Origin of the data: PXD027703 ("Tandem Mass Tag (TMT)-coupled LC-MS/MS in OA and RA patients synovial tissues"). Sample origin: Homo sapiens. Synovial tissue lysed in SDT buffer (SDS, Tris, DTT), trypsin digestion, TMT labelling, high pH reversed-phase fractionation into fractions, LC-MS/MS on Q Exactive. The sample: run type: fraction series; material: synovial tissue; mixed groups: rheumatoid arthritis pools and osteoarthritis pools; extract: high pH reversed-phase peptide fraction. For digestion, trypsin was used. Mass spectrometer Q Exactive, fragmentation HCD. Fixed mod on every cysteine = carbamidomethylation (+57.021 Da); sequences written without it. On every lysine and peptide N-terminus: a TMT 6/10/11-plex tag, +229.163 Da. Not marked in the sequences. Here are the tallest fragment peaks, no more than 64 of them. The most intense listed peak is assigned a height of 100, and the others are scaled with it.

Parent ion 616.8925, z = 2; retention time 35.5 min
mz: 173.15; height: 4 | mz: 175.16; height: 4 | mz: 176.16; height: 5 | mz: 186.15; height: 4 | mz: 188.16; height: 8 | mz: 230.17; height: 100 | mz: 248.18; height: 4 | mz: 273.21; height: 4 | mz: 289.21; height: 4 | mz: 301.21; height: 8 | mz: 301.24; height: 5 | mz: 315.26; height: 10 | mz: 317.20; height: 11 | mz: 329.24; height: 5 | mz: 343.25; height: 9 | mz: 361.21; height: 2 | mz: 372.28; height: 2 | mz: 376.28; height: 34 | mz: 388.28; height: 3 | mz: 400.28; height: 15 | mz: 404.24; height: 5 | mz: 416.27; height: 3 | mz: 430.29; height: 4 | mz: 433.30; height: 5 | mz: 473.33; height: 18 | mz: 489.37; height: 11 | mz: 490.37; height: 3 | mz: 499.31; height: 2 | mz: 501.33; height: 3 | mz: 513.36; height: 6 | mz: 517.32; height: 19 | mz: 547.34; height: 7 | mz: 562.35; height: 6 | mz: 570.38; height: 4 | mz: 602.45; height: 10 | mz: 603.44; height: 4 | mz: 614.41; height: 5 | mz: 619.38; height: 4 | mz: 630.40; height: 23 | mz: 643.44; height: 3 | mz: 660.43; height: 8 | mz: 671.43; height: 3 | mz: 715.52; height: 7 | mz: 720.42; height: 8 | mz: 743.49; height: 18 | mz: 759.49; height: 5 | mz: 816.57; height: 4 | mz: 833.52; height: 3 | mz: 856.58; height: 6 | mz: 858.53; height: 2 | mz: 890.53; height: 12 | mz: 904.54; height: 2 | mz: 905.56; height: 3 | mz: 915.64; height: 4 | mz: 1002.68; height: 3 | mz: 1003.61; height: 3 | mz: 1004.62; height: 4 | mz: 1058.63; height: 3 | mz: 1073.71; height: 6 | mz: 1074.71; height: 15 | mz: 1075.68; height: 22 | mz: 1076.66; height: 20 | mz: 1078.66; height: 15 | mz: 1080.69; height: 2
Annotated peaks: 376.28: y1 | 562.35: y2 | 720.42: y4 | 833.52: y5 | 890.53: y6 | 343.25: b1 | 400.28: b2 | 513.36: b3 | 570.38: b4 | 671.43: b5 | 315.26: a1 | 372.28: a2 | 230.17: tag ion
Peptide call: IGLGTWK (0.50) / LGLGTWK (0.50)
The sequence fits with Ile and with Leu.